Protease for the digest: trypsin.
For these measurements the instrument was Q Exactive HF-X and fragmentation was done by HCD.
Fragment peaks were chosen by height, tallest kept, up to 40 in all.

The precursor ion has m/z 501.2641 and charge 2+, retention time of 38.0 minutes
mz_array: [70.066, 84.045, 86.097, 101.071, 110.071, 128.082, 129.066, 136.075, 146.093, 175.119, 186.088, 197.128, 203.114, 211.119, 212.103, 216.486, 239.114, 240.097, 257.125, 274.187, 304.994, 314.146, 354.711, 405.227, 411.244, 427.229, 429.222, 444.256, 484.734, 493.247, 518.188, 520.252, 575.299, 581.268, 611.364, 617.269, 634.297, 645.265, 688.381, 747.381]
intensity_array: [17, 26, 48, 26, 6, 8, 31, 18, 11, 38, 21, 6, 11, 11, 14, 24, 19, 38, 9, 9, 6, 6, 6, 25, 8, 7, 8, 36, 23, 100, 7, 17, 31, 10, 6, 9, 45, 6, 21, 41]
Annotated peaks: y1 (175.119), y4 (444.256), y5 (575.299), y6 (688.381), b2 (129.066), b3 (186.088), b4 (314.146), b5 (427.229), a2 (101.071), internal AGQ (257.125), Imm-P (70.066), Imm-Q-NH3 (84.045), Imm-L/I (86.097)
Potential peptides: {"GAGQIMPTAR": "99%"}
Mods: none
Calculated mass: 1000.5124 Da
Mass error: +1.2 ppm
Matched intensity: 39%
Observed mass: 1000.514 Da
Order taken from the database: G1-A2, P7-A9